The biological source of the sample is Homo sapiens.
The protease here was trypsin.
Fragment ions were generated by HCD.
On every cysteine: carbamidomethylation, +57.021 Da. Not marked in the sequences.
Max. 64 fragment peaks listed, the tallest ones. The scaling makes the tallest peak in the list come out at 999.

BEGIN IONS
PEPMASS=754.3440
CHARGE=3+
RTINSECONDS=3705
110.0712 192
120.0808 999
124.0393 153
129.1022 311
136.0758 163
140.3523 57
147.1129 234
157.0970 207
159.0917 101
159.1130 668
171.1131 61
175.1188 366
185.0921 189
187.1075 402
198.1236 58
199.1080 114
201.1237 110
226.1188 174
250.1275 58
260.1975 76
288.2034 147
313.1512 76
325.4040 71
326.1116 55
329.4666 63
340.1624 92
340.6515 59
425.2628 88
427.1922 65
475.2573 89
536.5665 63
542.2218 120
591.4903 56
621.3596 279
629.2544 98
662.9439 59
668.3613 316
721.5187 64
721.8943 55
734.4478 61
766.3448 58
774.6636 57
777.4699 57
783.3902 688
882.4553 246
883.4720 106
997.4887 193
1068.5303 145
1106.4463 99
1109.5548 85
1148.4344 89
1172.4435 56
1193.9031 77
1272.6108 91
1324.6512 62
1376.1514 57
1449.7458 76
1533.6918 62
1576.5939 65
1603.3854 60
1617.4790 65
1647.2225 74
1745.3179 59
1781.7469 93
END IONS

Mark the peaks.
| m/z | ion |
|---|---|
| 110.0712 | immonium H |
| 120.0808 | immonium F |
| 157.0970 | internal-SP-CO |
| 159.0917 | immonium W |
| 159.1130 | a2 |
| 175.1188 | y1 |
| 185.0921 | internal-SP |
| 187.1075 | b2 |
| 198.1236 | internal-PQ-CO |
| 226.1188 | internal-PQ |
| 288.2034 | y2 |
| 313.1512 | internal-SPQ |
| 340.1624 | internal-PQN |
| 425.2628 | y3 |
| 427.1922 | internal-SPQN |
| 542.2218 | internal-PQNSD |
| 629.2544 | internal-PQNSDS |
| 668.3613 | y5 |
| 783.3902 | y6 |
| 882.4553 | y7 |
| 997.4887 | y8 |
| 1068.5303 | y9 |
| 1272.6108 | y11 |

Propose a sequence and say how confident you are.
SVSPQNSDSSGFADVN(+0.98)GWHLR - 99%

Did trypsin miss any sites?
The peptide contains none.